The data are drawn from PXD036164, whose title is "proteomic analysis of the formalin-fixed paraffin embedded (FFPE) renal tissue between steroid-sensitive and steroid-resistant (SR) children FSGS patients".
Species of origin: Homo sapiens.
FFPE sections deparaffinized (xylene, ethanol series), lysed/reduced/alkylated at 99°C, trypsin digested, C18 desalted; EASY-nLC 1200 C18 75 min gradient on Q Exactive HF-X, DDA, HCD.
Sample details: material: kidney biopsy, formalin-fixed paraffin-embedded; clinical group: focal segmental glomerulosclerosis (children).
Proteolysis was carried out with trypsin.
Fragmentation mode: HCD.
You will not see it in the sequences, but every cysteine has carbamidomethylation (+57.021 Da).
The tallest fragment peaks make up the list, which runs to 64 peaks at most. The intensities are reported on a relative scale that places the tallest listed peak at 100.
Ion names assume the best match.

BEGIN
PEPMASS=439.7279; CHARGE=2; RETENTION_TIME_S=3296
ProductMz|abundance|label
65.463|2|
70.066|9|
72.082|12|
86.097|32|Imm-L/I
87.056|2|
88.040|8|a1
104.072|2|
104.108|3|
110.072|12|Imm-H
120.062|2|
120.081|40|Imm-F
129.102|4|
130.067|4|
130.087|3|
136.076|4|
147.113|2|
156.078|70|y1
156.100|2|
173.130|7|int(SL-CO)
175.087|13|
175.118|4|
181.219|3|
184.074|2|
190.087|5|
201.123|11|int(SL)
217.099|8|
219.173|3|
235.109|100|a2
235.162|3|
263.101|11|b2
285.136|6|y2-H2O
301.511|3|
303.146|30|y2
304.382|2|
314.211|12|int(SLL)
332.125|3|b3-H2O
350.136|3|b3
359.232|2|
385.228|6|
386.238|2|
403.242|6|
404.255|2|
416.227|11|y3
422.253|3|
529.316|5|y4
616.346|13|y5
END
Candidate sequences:
1. DFSLLFH (0.95)
Modifications: none; Calculated mass: 877.4334 Da; Precursor mass error: +8.9 ppm; Share of listed intensity explained: 76%; Organism: Homo sapiens; Neutral mass: 877.441 Da